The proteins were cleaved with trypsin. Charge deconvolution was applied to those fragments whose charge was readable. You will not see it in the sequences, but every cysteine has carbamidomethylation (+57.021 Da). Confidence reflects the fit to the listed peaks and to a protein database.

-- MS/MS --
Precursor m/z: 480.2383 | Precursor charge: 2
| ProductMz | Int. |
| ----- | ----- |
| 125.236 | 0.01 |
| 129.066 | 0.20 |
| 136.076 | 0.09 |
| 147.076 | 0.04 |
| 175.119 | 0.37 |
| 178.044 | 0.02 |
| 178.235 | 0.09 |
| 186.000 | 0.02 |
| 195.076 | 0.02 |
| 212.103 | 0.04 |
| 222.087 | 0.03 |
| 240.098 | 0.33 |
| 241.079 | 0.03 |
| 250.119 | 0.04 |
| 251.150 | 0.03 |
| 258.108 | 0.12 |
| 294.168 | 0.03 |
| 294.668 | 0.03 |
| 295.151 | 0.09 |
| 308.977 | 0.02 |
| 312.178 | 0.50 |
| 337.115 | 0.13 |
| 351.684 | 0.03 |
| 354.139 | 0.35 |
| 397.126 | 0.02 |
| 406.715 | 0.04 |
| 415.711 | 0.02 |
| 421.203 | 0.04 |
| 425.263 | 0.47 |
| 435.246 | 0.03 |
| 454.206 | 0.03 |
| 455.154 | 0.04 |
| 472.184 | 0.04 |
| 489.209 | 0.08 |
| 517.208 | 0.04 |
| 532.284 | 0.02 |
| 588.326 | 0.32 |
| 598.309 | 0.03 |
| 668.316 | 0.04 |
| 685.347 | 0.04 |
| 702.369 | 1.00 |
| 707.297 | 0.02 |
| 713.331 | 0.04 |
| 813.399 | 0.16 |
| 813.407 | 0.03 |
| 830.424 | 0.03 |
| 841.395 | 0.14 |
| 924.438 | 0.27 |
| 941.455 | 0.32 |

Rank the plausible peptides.
EQNYLHR
Certainty: very high

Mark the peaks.
175.12  y1
312.18  y2
425.26  y3
588.33  y4
294.67  y4(2+)
702.37  y5
351.68  y5(2+)
830.42  y6
415.71  y6(2+)
258.11  b2
294.17  y2-H2O
295.15  y2-NH3
685.35  y5-NH3
813.40  y6-NH3
240.10  b2-H2O
241.08  b2-NH3
354.14  b3-H2O
517.21  b4-H2O
251.15  LH internal
136.08  immonium Y

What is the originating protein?
Protein phosphatase PP2A regulatory subunit A (LOC118270367, A0A9R0D6C8, Spodoptera frugiperda), residues 494 to 500 (not unique: other genes encoding it, 2).

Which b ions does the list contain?
b2.

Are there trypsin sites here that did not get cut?
None were missed.